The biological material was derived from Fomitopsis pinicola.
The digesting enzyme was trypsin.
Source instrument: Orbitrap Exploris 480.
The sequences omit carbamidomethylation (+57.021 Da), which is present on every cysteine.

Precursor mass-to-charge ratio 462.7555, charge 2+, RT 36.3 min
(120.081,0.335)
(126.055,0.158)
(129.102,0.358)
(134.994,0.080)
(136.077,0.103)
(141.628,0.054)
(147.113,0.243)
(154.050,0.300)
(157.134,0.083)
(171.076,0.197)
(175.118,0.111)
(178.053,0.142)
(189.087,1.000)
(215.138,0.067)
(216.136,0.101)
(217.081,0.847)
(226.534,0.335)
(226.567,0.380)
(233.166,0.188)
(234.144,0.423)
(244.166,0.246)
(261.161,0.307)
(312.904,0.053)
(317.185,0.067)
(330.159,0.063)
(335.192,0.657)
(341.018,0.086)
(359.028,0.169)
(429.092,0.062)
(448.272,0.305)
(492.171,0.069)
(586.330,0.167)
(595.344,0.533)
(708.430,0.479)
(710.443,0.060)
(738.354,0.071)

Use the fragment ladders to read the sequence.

The precursor's neutral mass is 923.496 Da, given m/z 462.7555 and charge 2+.

Beginning at water plus a proton (19.018), read the y ions from the C-terminus:
y1 147.113: +128.095 = K
y2 234.144: +87.031 = S
y3 335.192: +101.048 = T
y4 448.272: +113.080 = L/I
y5 595.344: +147.072 = F
y6 708.430: +113.086 = L/I
Whole peptide (MH+) minus the last y ion: 216.07 = possibly D + T, or E + S

Result: <gap 216.07>LFLTSK, incomplete where a mass is shown. Each L may be isoleucine.

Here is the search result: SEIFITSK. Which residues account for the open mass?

SE weighs 216.075, for the gap of 216.07.
Total: 923.496 Da calculated, 923.496 Da from the precursor.

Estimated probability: 99%
Fragment assignments:
mz,ion
189.087,a2
217.081,b2
335.192,y3
595.344,y5
708.430,y6
234.144,y2
129.102,y1-H2O
120.081,Imm-F
261.161,int. IF
448.272,y4
147.113,y1
233.166,int. IF-CO
216.136,y2-H2O
215.138,int. IT
317.185,y3-H2O